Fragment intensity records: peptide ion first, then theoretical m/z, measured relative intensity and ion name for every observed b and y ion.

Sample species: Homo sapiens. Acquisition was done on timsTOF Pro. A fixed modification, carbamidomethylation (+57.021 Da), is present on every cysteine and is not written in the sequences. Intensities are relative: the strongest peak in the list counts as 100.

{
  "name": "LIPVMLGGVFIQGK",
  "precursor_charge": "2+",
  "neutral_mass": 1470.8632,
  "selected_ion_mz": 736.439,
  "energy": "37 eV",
  "peak_mz": [324.228,332.193,423.297,554.337,592.345,667.421,691.414,748.435,805.457,918.541,1049.581,1148.650,1245.702],
  "I": [64,100,64,58,19,66,31,41,57,36,62,50,39],
  "ion": ["b3","y3","b4","b5","y5","b6","y6","y7","y8","y9","y10","y11","y12"]
}

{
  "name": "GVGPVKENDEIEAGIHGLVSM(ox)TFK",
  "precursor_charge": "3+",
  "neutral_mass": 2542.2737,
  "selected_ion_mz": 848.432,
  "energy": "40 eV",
  "peak_mz": [311.171,410.240,629.296,638.840,667.377,728.365,781.420,823.413,851.923,898.470,958.000,1025.490,1035.529,1165.589,1276.672,1508.759],
  "I": [86,100,48,88,60,44,25,51,77,74,66,91,40,88,42,68],
  "ion": ["b4","b5","y5","y12^2","b7","y6","b8","b16^2","b17^2","y8","b19^2","b10","y9","y21^2","y12","b15"]
}

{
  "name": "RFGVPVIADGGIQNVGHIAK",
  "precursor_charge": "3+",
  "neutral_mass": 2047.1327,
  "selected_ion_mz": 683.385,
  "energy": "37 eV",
  "peak_mz": [279.163,460.267,478.272,490.288,525.314,547.309,604.823,624.383,656.388,738.426,769.472,840.509,859.460,866.484,955.536,979.568,1012.557,1036.590,1069.579,1093.611,1182.663,1208.638,1279.675],
  "I": [67,100,43,42,29,84,12,39,76,68,40,25,28,42,35,32,28,39,12,24,5,36,42],
  "ion": ["b5^2","b4","b9^2","y9^2","y5","y11^2","y12^2","y6","b6","y7","b7","b8","b17^2","y8","b9","y9","b10","y10","b11","y11","b12","y12","y13"]
}

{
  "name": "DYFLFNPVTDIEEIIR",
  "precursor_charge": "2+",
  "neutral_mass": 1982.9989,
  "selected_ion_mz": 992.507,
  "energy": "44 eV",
  "peak_mz": [279.098,288.203,401.287,426.166,659.372,686.318,800.361,988.531,1097.530,1184.652,1212.557,1298.695],
  "I": [62,32,100,79,52,52,79,66,50,61,36,42],
  "ion": ["b2","y2","y3","b3","y5","b5","b6","y8","b9","y10","b10","y11"]
}

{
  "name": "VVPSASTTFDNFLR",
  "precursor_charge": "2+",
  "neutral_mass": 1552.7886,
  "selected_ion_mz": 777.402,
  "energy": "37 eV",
  "peak_mz": [435.271,454.266,541.298,549.314,664.341,811.410,912.457,1013.505,1100.537,1171.574,1258.606,1355.659],
  "I": [47,34,49,50,100,46,35,56,90,31,13,38],
  "ion": ["y3","b5","b6","y4","y5","y6","y7","y8","y9","y10","y11","y12"]
}

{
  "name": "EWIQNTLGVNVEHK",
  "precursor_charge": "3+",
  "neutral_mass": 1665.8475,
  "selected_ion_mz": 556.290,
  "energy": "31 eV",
  "peak_mz": [284.172,316.129,413.214,448.253,512.283,555.799,626.326,676.370,725.394,782.416,895.500,942.468,996.547,1110.590],
  "I": [45,48,56,100,34,51,21,45,43,40,33,9,21,42],
  "ion": ["y2","b2","y3","y8^2","y4","y10^2","y5","y12^2","y6","y7","y8","b8","y9","y10"]
}

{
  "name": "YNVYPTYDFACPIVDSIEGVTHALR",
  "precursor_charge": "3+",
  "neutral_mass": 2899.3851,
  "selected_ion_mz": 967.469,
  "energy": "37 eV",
  "peak_mz": [278.114,377.182,441.743,540.245,696.415,753.437,882.479,901.409,1082.031,1181.081,1234.542,1262.612,1369.168],
  "I": [93,51,95,100,54,87,69,41,90,94,38,82,57],
  "ion": ["b2","b3","y8^2","b4","y6","y7","y8","b7","y19^2","y21^2","b10","y22^2","y24^2"]
}

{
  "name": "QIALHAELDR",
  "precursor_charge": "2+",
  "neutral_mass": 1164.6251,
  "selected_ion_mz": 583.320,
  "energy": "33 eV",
  "peak_mz": [403.230,532.273,563.330,603.310,740.369,853.453,924.490,1037.574],
  "I": [49,66,53,54,51,66,100,41],
  "ion": ["y3","y4","b5","y5","y6","y7","y8","y9"]
}

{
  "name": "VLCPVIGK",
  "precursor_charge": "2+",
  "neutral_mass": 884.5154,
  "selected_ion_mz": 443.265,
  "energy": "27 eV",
  "peak_mz": [317.218,373.190,416.287,470.243,513.340,673.370],
  "I": [66,55,52,73,100,77],
  "ion": ["y3","b3","y4","b4","y5","y6"]
}

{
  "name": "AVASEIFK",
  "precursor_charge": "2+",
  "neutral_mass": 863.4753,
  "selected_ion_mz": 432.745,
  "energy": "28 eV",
  "peak_mz": [294.181,407.265,623.340,694.377,793.445],
  "I": [76,64,57,100,36],
  "ion": ["y2","y3","y5","y6","y7"]
}

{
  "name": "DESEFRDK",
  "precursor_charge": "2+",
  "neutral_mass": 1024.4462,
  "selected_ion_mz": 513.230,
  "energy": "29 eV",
  "peak_mz": [418.241,565.309,608.220,694.352,781.384],
  "I": [86,61,39,100,94],
  "ion": ["y3","y4","b5","y5","y6"]
}

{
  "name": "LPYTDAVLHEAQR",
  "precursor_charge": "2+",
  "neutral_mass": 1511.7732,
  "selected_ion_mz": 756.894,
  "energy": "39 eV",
  "peak_mz": [590.282,640.316,661.319,753.400,760.388,852.469,923.506,1038.533,1139.573,1139.580,1302.644],
  "I": [81,40,68,58,41,46,42,58,100,58,83],
  "ion": ["b5","y5","b6","y6","b7","y7","y8","y9","b10","y10","y11"]
}

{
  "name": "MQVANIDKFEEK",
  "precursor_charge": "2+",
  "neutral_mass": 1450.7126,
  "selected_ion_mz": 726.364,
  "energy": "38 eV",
  "peak_mz": [359.175,552.266,680.361,795.388,908.472,1022.515,1047.529,1093.552,1192.621],
  "I": [71,32,93,25,52,100,30,44,37],
  "ion": ["b3","y4","y5","y6","y7","y8","b9","y9","y10"]
}